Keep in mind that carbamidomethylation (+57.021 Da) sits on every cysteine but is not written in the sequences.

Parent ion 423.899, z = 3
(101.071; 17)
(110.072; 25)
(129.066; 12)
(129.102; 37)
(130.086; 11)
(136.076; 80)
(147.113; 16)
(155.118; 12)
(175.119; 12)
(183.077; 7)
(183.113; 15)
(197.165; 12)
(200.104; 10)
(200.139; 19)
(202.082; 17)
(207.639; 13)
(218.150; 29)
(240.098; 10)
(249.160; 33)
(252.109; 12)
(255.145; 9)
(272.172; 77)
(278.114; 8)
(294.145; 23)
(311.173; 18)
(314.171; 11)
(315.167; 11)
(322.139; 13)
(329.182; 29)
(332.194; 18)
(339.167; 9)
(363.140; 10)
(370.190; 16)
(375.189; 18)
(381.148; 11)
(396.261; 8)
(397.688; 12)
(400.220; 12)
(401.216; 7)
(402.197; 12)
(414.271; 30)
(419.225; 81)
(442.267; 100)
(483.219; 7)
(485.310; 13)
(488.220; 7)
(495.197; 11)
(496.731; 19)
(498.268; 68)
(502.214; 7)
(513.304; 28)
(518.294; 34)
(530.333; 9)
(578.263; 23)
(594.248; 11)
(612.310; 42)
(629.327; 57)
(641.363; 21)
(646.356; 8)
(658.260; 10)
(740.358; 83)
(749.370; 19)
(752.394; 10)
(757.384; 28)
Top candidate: KAEIAQQ[-17.0265]VSNAK (prob. 55%); alternatively KAEIAQ[-17.0265]QVSNAK (prob. 20%)
Localization is not certain.
Identified fragments under the best match: 442.267 [b4]; 740.358 [y7-NH3]; 419.225 [y4]; 629.327 [y6]; 129.102 [y1-H2O]; 518.294 [y5]; 414.271 [a4]; 329.182 [b3]; 218.150 [y2]; 757.384 [y7]; 513.304 [b5]; 641.363 [b6]; 200.139 [b2]; 332.194 [y3]; 311.173 [b3-H2O]; 202.082 [int. SN]; 101.071 [imm. Q]; 370.190 [y7-H2O^2]; 147.113 [y1]; 183.113 [b2-NH3]; 485.310 [a5]; 402.197 [y4-NH3]; 315.167 [y6^2]; 314.171 [int. AEI]; 130.086 [y1-NH3]; 200.104 [int. AQ]; 752.394 [b7]; 240.098 [int. QQ[-17.0265]]; 339.167 [int. QQ[-17.0265]V]; 401.216 [y4-H2O]

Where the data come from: The biological material was derived from Segatella baroniae B14. Experimental condition: strain: B14; material: cells; medium: M2-B. enzyme=trypsin. Tandem mass spectra were obtained on Q Exactive HF by means of HCD fragmentation.